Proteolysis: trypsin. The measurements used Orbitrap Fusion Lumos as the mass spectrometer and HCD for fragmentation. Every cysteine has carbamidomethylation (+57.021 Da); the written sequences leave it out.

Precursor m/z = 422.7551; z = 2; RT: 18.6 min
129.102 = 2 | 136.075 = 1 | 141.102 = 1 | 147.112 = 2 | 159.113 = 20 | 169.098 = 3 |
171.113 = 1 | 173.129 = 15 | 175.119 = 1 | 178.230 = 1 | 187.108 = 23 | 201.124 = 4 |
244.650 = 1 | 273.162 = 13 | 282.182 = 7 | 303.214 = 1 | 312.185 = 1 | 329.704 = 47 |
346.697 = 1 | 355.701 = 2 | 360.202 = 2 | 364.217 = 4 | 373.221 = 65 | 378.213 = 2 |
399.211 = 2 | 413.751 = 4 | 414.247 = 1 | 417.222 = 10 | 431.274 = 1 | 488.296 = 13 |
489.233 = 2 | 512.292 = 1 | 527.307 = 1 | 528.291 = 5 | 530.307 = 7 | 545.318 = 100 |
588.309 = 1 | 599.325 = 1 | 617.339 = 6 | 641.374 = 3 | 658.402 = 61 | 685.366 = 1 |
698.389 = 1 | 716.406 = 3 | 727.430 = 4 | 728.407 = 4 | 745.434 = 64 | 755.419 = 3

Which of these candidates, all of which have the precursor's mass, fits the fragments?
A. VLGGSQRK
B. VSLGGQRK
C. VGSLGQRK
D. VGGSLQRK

B, that is, VSLGGQRK. Matches (b and y ions) = 6 for A, 12 for B, 8 for C and 6 for D.

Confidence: 99%
Labelled peaks:
mz,ion
147.112,y1+
303.214,y2+
431.274,y3+
488.296,y4+
244.650,y4++
545.318,y5+
273.162,y5++
658.402,y6+
329.704,y6++
745.434,y7+
373.221,y7++
187.108,b2+
129.102,y1-H2O+
528.291,y5-NH3+
641.374,y6-NH3+
727.430,y7-H2O+
728.407,y7-NH3+
364.217,y7-H2O++
169.098,b2-H2O+
282.182,b3-H2O+
159.113,a2+
413.751,prec-H2O++
171.113,int(LG)
173.129,int(SL-CO)
201.124,int(SL)
399.211,int(GGQR)